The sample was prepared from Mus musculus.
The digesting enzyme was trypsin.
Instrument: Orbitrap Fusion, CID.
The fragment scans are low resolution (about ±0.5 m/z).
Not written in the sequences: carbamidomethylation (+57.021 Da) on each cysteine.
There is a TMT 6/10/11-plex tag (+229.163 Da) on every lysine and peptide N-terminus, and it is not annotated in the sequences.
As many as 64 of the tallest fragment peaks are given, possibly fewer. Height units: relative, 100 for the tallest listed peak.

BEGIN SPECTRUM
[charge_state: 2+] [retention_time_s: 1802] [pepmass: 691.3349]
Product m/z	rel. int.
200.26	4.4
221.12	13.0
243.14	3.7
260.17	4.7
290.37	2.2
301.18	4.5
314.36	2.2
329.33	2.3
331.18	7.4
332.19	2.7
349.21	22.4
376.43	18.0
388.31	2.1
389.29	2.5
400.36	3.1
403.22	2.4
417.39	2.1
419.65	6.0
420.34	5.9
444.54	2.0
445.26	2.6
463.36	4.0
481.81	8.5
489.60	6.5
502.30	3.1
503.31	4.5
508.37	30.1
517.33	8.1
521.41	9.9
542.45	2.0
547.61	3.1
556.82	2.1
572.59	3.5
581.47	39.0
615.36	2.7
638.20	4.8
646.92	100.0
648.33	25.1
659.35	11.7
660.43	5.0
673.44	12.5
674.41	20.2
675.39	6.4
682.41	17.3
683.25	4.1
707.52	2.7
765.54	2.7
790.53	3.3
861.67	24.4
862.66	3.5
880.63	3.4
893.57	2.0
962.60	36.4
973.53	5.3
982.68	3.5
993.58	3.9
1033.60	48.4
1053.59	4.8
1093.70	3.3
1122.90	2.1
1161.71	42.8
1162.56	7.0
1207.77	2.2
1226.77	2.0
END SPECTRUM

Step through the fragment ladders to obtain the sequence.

Precursor m/z 691.3349, charge 2+, neutral mass 1380.655 Da.

y-ion ladder, read starting at the C-terminus, from H2O plus a proton (19.018):
y2 221.12: +202.10 = a gap consistent with A + M, or D + S, or T + T
y3 349.21: +128.09 = Q
y4 420.34: +71.13 = A
y5 521.41: +101.07 = T
y? 707.52: +186.11 = a gap consistent with W, or A + D, or E + G, or S + V
y? 982.68: +275.16 = a gap consistent with C(+57.02) + D, or F + Q, or M(+15.99) + Q
y? 1053.59: +70.91 = A
The last y ion falls 328.07 short of MH+, which corresponds to V with the terminal +229.16

b-ion series, N-terminus onward, starting at 1.007 (a proton):
b1 329.33: +328.32 = V with the terminal +229.16
b2 400.36: +71.03 = A
b3 547.61: +147.25 = tentatively F, or M(+15.99)
b5 790.53: +242.92 = a gap consistent with D + Q, or E + N, or G + W, or R + S
b6 861.67: +71.14 = A
b7 962.60: +100.93 = T
b8 1033.60: +71.00 = A
b9 1161.71: +128.11 = Q
From the final b ion to the full peptide (MH+, water subtracted): 201.94 = a gap consistent with A + M, or D + S, or T + T

Given the precursor mass, the b ion at 547.61 and the y ion at 707.52 break bonds that are 127.54 apart: Q
Given the precursor mass, the b ion at 790.53 and the y ion at 707.52 break bonds that are 115.38 apart: D

Result: VA[147.25 Da]QDATAQ[202.10 Da], incomplete where a mass is shown.

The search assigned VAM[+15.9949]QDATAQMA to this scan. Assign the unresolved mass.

147.25 Da is M[+15.9949], whose residues add up to 147.035.
202.10 Da is MA, whose residues add up to 202.078.
Total: 1380.658 Da calculated, 1380.655 Da from the precursor.

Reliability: secure
What each peak is:
221.12 → y2
349.21 → y3
420.34 → y4
521.41 → y5
707.52 → y7
982.68 → y9
1053.59 → y10
329.33 → b1
400.36 → b2
547.61 → b3
790.53 → b5
861.67 → b6
962.60 → b7
1033.60 → b8
1161.71 → b9
331.18 → y3-18
403.22 → y4-17
503.31 → y5-18
682.41 → precursor-18^2
862.66 → b6+i
1162.56 → b9+i